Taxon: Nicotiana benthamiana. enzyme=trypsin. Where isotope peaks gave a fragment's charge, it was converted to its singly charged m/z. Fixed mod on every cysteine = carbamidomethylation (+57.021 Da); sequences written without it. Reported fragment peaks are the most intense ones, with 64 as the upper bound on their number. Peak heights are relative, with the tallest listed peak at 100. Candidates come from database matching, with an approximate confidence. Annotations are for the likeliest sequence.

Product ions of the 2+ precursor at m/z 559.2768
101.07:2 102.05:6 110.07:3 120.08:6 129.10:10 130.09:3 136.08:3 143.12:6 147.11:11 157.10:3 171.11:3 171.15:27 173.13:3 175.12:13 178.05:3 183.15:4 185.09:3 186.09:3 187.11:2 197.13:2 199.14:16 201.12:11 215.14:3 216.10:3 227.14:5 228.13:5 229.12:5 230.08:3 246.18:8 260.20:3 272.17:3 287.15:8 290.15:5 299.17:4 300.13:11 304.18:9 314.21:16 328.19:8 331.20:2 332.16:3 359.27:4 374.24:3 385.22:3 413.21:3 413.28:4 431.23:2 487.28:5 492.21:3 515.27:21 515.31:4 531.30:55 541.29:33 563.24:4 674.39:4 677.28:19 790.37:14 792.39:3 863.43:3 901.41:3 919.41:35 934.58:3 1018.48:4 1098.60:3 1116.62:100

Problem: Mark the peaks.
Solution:
ion	m/z
immonium E	102.05
a2	171.15
y1	175.12
b2	199.14
y2	290.15
int INA	299.17
b3	328.19
y4	492.21
y5	563.24
y6	677.28
y7	790.37
y8-H2O	901.41
y8	919.41
y9	1018.48

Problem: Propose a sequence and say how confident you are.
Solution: VVEINASDDR
How sure: 0.99